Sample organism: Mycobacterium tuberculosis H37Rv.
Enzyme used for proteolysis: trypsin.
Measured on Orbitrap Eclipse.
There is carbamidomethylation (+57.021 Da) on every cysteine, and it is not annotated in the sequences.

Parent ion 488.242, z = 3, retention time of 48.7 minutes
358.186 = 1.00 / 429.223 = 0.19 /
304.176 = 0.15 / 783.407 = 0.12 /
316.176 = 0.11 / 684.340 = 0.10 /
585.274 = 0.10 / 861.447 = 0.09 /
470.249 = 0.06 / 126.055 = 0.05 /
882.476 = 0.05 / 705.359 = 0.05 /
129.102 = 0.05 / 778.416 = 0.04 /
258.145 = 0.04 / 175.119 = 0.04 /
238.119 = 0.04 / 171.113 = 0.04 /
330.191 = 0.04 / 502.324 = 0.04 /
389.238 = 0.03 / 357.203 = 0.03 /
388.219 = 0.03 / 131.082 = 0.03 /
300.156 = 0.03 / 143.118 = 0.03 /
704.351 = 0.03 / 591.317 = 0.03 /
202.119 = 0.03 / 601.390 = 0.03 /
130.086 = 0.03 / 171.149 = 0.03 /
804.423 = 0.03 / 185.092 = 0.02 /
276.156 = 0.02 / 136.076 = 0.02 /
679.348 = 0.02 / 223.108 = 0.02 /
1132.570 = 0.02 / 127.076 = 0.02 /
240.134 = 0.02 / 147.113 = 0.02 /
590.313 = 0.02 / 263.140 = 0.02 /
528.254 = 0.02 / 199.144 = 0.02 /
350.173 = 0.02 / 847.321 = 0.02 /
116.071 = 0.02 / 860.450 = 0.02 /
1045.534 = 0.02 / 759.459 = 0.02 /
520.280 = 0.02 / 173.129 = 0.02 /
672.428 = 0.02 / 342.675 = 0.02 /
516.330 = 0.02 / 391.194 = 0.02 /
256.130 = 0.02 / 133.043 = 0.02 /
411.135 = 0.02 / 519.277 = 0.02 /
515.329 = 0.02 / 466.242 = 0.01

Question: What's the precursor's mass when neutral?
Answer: The calculation (m/z − 1.00728) × 3 returns 1461.704 Da.

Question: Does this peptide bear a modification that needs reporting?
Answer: No, none to report.

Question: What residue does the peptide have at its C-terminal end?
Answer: Arginine [R].

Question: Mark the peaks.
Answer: [(175.12, "y1 +R"), (391.19, "y3 +SE"), (528.25, "y4 +H"), (585.27, "y5 +G"), (684.34, "y6 +V"), (342.68, "y6^2+"), (783.41, "y7 +V"), (882.48, "y8 +V"), (1045.53, "y9 +Y"), (1132.57, "y10 +S"), (171.11, "b2 +LG"), (143.12, "a2"), (133.04, "Imm-C(cam)"), (136.08, "Imm-Y")]

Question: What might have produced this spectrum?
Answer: LGCSYVVVGHSER 99%
Probably co-isolated: EKQDTTSAVLLEK, 3+, precursor 487.93. Ions: y1 147.11, b2 258.15, y2 276.16, y3 389.24, y4 502.32, y5 601.39, y6 672.43, y7 759.46